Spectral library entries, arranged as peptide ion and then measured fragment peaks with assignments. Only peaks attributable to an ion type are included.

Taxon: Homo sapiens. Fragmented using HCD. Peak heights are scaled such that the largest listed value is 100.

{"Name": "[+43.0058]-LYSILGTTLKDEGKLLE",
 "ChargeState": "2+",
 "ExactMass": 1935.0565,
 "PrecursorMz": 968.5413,
 "peaks": [[129.102, 25, "a1"], [136.076, 32, "imm(Y)"], [157.097, 17, "b1"], [173.129, 5, "int SI-28"], [186.124, 6, "int GK"], [199.181, 6, "int IL-28"], [201.124, 4, "int SI"], [227.176, 7, "int IL"], [251.103, 5, "int YS"], [261.145, 6, "y2"], [320.161, 39, "b2"], [346.176, 25, "int YSI-18"], [364.187, 11, "int YSI"], [373.208, 4, "int LGTT"], [379.197, 5, "a3"], [389.182, 100, "b3-18"], [407.193, 38, "b3"], [428.251, 3, "int EGKL"], [430.193, 3, "int KDEG"], [502.266, 43, "b4-18"], [520.276, 9, "b4"], [559.344, 4, "y5"], [616.331, 5, "b11-17^2"], [633.362, 5, "b5"], [688.393, 3, "y6"], [803.414, 5, "y7"], [931.504, 12, "y8"], [1145.644, 5, "y10"], [1246.692, 4, "y11"], [1248.689, 3, "b11"], [1285.705, 4, "y12-18"], [1303.712, 21, "y12"], [1416.797, 15, "y13"], [1616.913, 4, "y15"]]}
Estimated probability: 99%